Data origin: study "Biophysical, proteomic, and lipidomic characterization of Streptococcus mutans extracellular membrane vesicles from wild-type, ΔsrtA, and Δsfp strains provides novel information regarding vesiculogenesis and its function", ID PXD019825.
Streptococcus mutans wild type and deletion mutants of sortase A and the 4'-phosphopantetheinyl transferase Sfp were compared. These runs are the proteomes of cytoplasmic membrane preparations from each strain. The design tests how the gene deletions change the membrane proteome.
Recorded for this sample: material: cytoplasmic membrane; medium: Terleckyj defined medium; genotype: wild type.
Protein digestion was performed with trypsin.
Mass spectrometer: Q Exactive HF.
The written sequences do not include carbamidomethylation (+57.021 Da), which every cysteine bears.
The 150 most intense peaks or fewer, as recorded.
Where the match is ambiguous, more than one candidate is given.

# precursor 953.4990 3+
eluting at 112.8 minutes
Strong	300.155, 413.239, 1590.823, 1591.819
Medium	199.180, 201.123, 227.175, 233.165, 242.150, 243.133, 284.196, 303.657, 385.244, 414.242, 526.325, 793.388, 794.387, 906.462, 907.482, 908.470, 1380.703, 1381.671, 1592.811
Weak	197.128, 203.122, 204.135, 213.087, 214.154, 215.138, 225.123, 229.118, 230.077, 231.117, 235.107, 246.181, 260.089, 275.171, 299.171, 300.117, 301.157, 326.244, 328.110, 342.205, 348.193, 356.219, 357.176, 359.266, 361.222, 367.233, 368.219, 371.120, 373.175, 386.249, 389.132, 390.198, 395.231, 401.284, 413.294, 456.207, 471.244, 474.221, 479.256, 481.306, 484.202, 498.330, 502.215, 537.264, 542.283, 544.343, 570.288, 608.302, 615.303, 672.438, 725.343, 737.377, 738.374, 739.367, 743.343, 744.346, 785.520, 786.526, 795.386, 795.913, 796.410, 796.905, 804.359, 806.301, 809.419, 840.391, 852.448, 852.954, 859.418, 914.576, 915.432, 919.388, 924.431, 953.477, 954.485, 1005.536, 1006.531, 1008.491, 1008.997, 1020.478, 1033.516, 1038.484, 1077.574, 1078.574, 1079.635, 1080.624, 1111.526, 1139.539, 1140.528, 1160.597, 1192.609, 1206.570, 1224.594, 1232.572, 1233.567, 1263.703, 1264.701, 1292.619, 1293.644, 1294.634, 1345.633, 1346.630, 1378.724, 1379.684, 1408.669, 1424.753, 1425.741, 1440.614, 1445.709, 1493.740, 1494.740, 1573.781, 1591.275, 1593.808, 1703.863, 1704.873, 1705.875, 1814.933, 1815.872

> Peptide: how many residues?
A total of 25 residues.

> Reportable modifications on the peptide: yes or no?
Negative.

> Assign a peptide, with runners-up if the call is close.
{"IADLLEGSDIQLPDDYWELKGQIVK": "confident"}

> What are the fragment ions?
* 246.181 = y2
* 260.089 = int. GSD
* 299.171 = int. GQI
* 300.155 = b3
* 301.157 = b3 iso1
* 328.110 = int. PDD
* 356.219 = int. LLE
* 357.176 = int. DIQ
* 359.266 = y3
* 385.244 = a4
* 386.249 = a4 iso1
* 389.132 = int. EGSD
* 395.231 = b4-H2O
* 413.239 = b4
* 414.242 = b4 iso1
* 471.244 = int. DLLE
* 498.330 = a5
* 526.325 = b5
* 544.343 = y5
* 672.438 = y6
* 738.374 = y12-H2O++
* 785.520 = y7
* 786.526 = y7 iso1
* 795.913 = y13++
* 796.410 = y13++ iso1
* 796.905 = y13++ iso2
* 806.301 = int. PDDYWE
* 852.448 = y14++
* 852.954 = y14++ iso1
* 907.482 = y15-H2O++
* 914.576 = y8
* 1263.703 = y10
* 1264.701 = y10 iso1
* 1378.724 = y11
* 1493.740 = y12
* 1494.740 = y12 iso1
* 1573.781 = y13-NH3
* 1590.823 = y13
* 1591.819 = y13 iso1
* 1592.811 = y13 iso2
* 1593.808 = y13 iso3
* 1703.863 = y14
* 1704.873 = y14 iso1
* 1705.875 = y14 iso2
* 1814.933 = y15-NH3

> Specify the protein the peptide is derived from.
XRE family transcriptional regulator (IGS65_005960, A0AAX1K0T2), residues 63 to 87.